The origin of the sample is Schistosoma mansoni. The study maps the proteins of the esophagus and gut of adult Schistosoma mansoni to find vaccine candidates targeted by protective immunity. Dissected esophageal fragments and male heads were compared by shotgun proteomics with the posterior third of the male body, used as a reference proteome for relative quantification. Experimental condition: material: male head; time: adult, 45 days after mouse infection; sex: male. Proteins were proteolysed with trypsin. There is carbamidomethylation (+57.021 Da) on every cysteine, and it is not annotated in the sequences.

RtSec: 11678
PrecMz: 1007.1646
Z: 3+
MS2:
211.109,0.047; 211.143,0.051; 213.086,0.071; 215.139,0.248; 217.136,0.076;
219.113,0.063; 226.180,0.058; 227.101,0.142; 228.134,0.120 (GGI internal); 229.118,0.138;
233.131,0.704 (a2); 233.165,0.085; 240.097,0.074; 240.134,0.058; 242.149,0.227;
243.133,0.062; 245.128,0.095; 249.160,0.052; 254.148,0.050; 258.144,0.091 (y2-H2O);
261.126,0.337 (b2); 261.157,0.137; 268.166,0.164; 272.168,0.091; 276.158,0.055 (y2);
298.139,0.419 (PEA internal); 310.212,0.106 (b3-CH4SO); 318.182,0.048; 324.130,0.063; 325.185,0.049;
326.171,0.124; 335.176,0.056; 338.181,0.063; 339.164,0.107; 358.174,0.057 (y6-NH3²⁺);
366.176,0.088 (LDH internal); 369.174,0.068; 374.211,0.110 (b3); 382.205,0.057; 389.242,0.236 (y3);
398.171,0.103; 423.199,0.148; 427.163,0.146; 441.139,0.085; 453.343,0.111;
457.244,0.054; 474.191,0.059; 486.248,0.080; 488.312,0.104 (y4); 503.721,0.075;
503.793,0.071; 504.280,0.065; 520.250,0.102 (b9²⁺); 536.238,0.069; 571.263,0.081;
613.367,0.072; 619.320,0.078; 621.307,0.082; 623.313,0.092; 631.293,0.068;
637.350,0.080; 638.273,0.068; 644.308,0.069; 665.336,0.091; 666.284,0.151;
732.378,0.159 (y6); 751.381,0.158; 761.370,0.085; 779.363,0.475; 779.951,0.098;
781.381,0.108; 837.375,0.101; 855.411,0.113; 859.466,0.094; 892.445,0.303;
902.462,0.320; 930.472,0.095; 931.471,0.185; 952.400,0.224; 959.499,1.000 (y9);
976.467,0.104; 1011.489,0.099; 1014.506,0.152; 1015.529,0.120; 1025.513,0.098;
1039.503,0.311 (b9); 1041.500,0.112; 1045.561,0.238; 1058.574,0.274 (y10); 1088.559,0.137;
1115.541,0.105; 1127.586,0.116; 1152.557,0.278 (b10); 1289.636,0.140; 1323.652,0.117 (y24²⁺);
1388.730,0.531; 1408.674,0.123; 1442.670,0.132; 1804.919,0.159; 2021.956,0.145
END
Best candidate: M(ox)IINGELDHIPEAAFFM(ox)VGGIEDVLEK (confidence 0.90)
Mods: oxidation on M1 and oxidation on M17 | Monoisotopic mass: 3018.4718 Da | Error: +0.0 ppm | Cleavages seen: 10 of 26 | Organism: Schistosoma mansoni | Precursor neutral mass: 3018.472 Da | Order not fixed by the main ion series: M1-I2, N4-H9, P11-M17, G19-I21, E22-D23, E26-K27